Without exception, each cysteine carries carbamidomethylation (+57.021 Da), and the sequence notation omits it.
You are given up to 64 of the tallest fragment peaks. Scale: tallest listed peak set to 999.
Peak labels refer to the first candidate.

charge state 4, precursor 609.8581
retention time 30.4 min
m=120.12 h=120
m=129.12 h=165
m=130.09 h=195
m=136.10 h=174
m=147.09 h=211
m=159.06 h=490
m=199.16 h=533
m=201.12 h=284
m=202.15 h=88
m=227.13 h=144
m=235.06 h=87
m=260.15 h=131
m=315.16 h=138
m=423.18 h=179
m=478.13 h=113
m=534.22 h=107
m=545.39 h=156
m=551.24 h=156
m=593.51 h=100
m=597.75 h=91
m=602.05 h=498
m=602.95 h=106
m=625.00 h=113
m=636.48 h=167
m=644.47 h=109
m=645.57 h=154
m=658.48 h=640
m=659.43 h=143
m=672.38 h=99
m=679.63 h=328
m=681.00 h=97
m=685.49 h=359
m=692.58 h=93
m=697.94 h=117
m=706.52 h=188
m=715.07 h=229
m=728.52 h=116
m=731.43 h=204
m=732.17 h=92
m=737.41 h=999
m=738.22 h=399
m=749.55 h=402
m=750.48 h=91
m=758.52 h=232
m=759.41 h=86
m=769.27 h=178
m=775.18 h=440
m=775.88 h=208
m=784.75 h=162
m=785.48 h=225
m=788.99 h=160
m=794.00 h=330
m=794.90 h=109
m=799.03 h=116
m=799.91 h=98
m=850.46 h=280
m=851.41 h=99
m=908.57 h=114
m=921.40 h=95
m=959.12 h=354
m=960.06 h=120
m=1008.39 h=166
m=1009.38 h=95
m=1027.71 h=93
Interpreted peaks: [(129.12, "y1-H2O"), (130.09, "y1-NH3"), (136.10, "immonium Y"), (147.09, "y1"), (159.06, "immonium W"), (199.16, "a2"), (227.13, "b2"), (260.15, "y2"), (423.18, "y3"), (551.24, "y4"), (602.05, "b11^2+"), (658.48, "b12^2+"), (685.49, "y17^3+"), (715.07, "b13^2+"), (731.43, "b7-H2O"), (737.41, "y5"), (738.22, "y5 M+1"), (749.55, "b7 or b14-H2O^2+"), (758.52, "b14^2+"), (775.18, "y20^3+"), (794.00, "y13^2+ or b15^2+"), (850.46, "y6 or b8"), (908.57, "y15^2+"), (921.40, "y7"), (959.12, "y16^2+"), (1008.39, "y8"), (1009.38, "y8 M+1"), (1027.71, "y17^2+")]
Potential peptides: {"LLGVHTQTRPVIISALWQYIK": 0.99}
Mods: none | Formula: C115H186N30O28 | Precursor error: -0.8 ppm | Intensity explained: 63% | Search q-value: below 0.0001

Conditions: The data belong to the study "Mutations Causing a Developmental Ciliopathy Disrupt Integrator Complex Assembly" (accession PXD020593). The study's record names Drosophila melanogaster and Homo sapiens. Conditions of this sample: strain: S2. Proteins were subjected to digestion with trypsin. Acquisition instrument: Orbitrap Fusion. MS2 resolution: low (0.5 m/z tolerance).